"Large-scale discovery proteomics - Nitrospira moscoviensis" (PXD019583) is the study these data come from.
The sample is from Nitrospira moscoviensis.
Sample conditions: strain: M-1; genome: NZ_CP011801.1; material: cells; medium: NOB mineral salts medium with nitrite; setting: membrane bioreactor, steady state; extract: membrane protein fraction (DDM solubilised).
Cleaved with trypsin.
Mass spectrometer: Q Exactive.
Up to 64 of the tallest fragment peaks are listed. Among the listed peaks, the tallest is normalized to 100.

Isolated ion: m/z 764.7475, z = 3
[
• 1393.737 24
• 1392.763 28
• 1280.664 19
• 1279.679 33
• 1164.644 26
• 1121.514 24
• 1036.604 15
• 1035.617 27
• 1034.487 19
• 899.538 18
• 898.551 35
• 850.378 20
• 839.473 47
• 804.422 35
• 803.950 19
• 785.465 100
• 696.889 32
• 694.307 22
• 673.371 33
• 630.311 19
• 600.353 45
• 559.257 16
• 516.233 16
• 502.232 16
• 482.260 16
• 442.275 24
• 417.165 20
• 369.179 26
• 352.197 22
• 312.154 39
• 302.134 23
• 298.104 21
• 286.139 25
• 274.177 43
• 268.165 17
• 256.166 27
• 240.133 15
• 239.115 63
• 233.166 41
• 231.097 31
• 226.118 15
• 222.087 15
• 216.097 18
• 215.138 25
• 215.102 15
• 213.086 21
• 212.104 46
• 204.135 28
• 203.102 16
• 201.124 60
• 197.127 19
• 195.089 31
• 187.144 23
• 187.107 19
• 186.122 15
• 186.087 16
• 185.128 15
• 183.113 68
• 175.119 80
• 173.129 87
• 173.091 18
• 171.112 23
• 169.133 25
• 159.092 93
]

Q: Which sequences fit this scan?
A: VTEADVATILDEHIGKGTPVAR
Confidence in the match: confident

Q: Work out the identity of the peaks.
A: 175.12 is y1, 442.28 is y4, 600.35 is y6, 785.47 is y8, 898.55 is y9, 1035.62 is y10, 1164.64 is y11, 1279.68 is y12, 1392.76 is y13, 696.89 is y13^2, 803.95 is y15^2, 839.47 is y16^2, 201.12 is b2, 516.23 is b5, 183.11 is b2-H2O, 312.15 is b3-H2O, 173.13 is a2, 268.17 is int. PVA, 286.14 is int. ADV, 302.13 is int. TEA, 417.17 is int. TEAD

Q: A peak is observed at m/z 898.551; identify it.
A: The ion at m/z 898.551 is y9, corresponding to the last 9 residues (IGKGTPVAR), charge 1+.

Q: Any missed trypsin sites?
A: 1 missed: after K16.

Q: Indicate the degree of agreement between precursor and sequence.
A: Calculation gives m/z 764.7447, hence an error of +3.7 ppm.